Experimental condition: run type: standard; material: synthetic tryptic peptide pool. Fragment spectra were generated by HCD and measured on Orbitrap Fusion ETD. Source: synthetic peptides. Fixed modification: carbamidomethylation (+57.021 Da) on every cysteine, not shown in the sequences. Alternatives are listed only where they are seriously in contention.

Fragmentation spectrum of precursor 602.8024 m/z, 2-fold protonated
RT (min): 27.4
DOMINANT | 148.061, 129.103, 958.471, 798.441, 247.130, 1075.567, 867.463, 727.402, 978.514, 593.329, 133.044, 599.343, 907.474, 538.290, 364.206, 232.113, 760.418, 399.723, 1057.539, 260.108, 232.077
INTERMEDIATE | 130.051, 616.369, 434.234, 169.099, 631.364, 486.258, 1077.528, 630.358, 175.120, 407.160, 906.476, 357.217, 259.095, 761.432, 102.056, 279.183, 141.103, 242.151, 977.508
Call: KVEELQACVE
Probability: 99%
Mods: only the fixed ones
Molecular formula: C50H85N13O19S
Calculated mass: 1203.5805 Da
Precursor mass error: +8.1 ppm
Explained intensity: 55%
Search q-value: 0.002
Termini: one end was not made by the enzyme
Identified fragments:
Imm-E: 102.06
y1-H2O: 130.05
Imm-C(cam): 133.04
y1: 148.06
int AC: 232.08
int CV-CO: 232.11
int LQ: 242.15
y2: 247.13
int EE: 259.10
int CV: 260.11
b3: 357.22
b6^2+: 364.21
b7^2+: 399.72
y3: 407.16
b4: 486.26
b5: 599.34
b6: 727.40
b7: 798.44
b8: 958.47
b9: 1057.54